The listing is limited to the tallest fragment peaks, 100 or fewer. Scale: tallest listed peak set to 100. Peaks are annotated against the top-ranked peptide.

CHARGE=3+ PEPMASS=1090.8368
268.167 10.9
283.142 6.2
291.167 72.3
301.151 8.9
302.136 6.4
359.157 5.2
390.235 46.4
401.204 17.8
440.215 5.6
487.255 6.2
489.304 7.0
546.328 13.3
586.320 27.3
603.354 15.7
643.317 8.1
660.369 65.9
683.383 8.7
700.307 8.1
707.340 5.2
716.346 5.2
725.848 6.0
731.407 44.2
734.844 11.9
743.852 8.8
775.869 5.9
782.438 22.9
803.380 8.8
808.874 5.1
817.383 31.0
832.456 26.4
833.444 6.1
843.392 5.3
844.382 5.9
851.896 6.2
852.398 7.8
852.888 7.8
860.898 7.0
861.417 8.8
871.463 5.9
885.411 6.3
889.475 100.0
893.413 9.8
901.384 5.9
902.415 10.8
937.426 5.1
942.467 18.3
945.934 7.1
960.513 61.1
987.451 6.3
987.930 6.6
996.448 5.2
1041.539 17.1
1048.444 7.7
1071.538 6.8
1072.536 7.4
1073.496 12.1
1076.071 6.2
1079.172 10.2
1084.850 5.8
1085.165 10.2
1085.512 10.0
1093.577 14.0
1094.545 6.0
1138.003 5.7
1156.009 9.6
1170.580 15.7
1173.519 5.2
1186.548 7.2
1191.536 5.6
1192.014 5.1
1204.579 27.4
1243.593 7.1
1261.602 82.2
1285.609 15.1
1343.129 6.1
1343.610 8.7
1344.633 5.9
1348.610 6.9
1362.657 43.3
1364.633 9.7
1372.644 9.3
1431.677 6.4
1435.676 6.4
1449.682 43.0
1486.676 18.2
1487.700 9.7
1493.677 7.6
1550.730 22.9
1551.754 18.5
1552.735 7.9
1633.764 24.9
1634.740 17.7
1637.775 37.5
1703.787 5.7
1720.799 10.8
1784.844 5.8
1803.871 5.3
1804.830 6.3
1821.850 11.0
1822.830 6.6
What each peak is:
291.167,y3 +SGK
390.235,y4 +V
489.304,y5 +V
546.328,y6 +G
603.354,y7 +G
660.369,y8 +G
731.407,y9 +A
832.456,y10 +T
889.475,y11 +G
960.513,y12 +A
1204.579,y14 +DE
1261.602,y15 +G
1362.657,y16 +T
1449.682,y17 +S
1550.730,y18 +T
775.869,y18²⁺
1637.775,y19 +S
1784.844,y20 +F
1435.676,y30²⁺
401.204,b4
586.320,b6 +GK
683.383,b7 +P
782.438,b8 +V
942.467,b9 +C[+57.0215]
1041.539,b10 +V
1170.580,b11 +E
1285.609,b12 +D
643.317,b12²⁺
1372.644,b13 +S
1486.676,b14 +N
743.852,b14²⁺
1633.764,b15 +F
817.383,b15²⁺
1720.799,b16 +S
860.898,b16²⁺
1821.850,b17 +T
1156.009,b22²⁺
1191.536,b23²⁺ +A
871.463,y11-H2O
1071.538,y13-H2O
1072.536,y13-NH3
1243.593,y15-H2O
1344.633,y16-H2O
1431.677,y17-H2O
716.346,y17-H2O²⁺
268.167,b3-H2O
440.215,b5-H2O
734.844,b14-H2O²⁺
808.874,b15-NH3²⁺
1703.787,b16-NH3
851.896,b16-H2O²⁺
852.398,b16-NH3²⁺
1804.830,b17-NH3
902.415,b17-H2O²⁺
945.934,b18-H2O²⁺
996.448,b19-H2O²⁺
1084.850,precursor-H2O³⁺
1085.165,precursor-NH3³⁺
301.151,DGK internal
302.136,SVD internal
359.157,SVDG internal
Peptide call: VSVDGKPVC[+57.0215]VEDSNFSTSTGDEAGTAGGGVVSGK [almost certain]
Modified residues: carbamidomethylation on C9 | Molecular formula: C134H216N38O55S | Share of listed intensity explained: 79% | Cleavages seen: 26 of 33 | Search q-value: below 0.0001 | From protein: Uncharacterized protein (MXAN_0044, Q1DG96) | Residues: 57-90 | Observed mass: 3269.489 Da

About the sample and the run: This sample is of Myxococcus xanthus DK 1622 origin. Experimental condition: strain: DK1622 background; material: cells. The sample was digested using trypsin. Precursors were fragmented using HCD; instrument: Orbitrap Exploris 480.